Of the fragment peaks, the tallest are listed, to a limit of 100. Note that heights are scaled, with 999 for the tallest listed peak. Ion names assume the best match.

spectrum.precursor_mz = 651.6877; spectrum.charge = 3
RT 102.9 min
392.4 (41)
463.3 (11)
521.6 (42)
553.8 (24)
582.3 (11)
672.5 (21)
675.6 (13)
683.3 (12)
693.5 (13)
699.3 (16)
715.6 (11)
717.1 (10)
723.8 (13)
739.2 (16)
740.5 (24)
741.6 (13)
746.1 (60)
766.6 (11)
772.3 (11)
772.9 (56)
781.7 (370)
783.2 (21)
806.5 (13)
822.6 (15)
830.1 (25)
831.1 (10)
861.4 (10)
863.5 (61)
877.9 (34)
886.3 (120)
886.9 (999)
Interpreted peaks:
392.4 y3 +PIY
740.5 b6
672.5 b11^2
746.1 b12^2 +F
781.7 b13^2 +A
830.1 b14^2 +P
553.8 b14^3
886.9 b15^2 +I
741.6 b6 isotope
Call: DLIERIKNTPYFAPIY - very high
Molecular formula: C93H141N21O25
Calculated mass: 1952.0407 Da
Intensity explained: 75%
Backbone bonds with an ion: 6 of 15
Precursor neutral mass: 1952.041 Da
Stretches of unproven order: D1-I6, K7-Y11

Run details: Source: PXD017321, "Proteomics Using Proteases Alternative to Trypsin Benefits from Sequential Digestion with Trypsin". Derived from Schizosaccharomyces pombe OY26. For these measurements the instrument was LTQ Orbitrap Elite and fragmentation was done by CID. Fragment tolerance: 0.5 m/z.